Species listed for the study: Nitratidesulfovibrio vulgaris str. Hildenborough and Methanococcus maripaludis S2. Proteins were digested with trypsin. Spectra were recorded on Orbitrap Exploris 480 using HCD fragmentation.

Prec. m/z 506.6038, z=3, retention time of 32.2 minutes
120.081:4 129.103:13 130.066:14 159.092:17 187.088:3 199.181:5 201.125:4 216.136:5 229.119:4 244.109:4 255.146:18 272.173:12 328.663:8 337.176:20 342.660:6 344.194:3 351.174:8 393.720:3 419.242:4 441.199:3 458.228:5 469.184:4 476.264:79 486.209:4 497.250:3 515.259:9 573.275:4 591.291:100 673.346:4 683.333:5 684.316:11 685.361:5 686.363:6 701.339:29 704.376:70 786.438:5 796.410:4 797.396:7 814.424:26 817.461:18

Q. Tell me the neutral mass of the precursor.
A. That works out to 1516.790 Da: (m/z − 1.00728) × 3.

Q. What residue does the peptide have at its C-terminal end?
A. The residue is arginine (R).

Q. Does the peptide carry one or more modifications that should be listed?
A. Negative.

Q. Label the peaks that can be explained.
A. 120.081 immonium F | 159.092 immonium W | 201.125 internal-LD-CO | 216.136 b2 | 229.119 internal-LD | 244.109 internal-GW | 255.146 b3-H2O | 272.173 y2 | 342.660 b7-NH3^2 | 344.194 b4 | 351.174 b7^2 | 419.242 y3 | 476.264 y4 | 497.250 b6-H2O | 515.259 b6 | 573.275 y5-H2O | 591.291 y5 | 673.346 a7 | 683.333 b7-H2O | 684.316 b7-NH3 | 686.363 y6-H2O | 701.339 b7 | 704.376 y6 | 796.410 b8-H2O | 797.396 b8-NH3 | 814.424 b8 | 817.461 y7

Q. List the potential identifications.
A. SKGANGWLLDGFPR (0.99)

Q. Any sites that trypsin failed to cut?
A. Yes: after K2 (1 in all).

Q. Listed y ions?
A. y2, y3, y4, y5, y6 and y7.

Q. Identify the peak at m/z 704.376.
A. The signal at m/z 704.376 is annotated y6: the last 6 residues (LDGFPR), charge 1+.